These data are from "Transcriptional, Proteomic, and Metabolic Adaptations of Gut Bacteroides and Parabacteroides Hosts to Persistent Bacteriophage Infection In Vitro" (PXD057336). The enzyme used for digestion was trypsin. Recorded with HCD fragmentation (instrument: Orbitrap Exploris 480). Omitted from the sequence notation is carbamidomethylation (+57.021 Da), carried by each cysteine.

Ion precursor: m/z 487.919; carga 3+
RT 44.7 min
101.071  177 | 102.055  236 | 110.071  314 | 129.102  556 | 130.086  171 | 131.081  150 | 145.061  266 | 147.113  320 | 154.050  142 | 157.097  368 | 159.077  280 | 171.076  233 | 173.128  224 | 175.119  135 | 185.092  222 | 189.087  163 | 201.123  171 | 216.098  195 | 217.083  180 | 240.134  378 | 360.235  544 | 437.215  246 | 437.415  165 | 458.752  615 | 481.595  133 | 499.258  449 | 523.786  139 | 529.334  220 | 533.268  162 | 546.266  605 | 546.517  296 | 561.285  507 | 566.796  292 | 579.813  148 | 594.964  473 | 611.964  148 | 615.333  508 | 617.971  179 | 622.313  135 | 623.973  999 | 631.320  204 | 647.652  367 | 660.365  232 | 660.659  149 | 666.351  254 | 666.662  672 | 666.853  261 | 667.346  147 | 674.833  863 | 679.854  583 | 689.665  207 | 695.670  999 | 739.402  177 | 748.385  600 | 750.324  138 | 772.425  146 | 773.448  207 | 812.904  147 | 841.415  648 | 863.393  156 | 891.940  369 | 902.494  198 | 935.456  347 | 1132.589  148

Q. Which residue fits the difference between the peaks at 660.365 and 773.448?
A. They sit 113.083 apart, and that matches leucine or isoleucine (L/I) (residue mass 113.084).

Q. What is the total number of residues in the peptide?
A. The peptide has 12 residues.

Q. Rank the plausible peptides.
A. ISETEELVEREK [0.99]

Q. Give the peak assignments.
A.
| m/z | ion |
|---|---|
| 147.113 | y1 +K |
| 660.365 | y5 |
| 773.448 | y6 +L |
| 902.494 | y7 +E |
| 1132.589 | y9 +TE |
| 566.796 | y9(2+) |
| 631.320 | y10(2+) +E |
| 674.833 | y11(2+) +S |
| 201.123 | b2 +IS |
| 129.102 | y1-18 |
| 130.086 | y1-17 |
| 622.313 | y10-18(2+) |
| 173.128 | a2 |
| 102.055 | immonium E |

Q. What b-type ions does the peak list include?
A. b2.

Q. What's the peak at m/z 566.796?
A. m/z 566.796 represents y9(2+), namely the last 9 residues (TEELVEREK), charge 2+.

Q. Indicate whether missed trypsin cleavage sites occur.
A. Yes, 1; the enzyme did not cut after R10.